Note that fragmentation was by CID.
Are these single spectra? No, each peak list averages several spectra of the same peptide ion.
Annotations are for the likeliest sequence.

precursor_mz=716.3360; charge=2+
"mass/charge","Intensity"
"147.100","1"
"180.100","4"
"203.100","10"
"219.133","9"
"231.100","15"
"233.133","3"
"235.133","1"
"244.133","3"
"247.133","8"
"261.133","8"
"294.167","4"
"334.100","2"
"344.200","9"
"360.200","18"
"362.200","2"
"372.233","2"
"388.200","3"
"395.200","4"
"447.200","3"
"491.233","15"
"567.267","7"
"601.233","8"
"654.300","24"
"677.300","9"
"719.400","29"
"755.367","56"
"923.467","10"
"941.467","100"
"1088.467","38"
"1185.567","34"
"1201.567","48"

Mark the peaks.
344.200 (b3); 447.200 (internal-LM[+15.9949]W); 491.233 (b4); 567.267 (y5); 654.300 (y6); 677.300 (b5); 755.367 (y7); 941.467 (y8); 1088.467 (y9); 1201.567 (y10)

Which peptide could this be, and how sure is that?
MVLM[+15.9949]WTSGDTFK - strong; M[+15.9949]VLMWTSGDTFK - very weak
The doubt is over which residue is modified.

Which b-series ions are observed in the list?
b3, b4 and b5.

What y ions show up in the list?
y5, y6, y7, y8, y9 and y10.

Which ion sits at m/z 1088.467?
m/z 1088.467 is y9: the last 9 residues (MWTSGDTFK), charge 1+.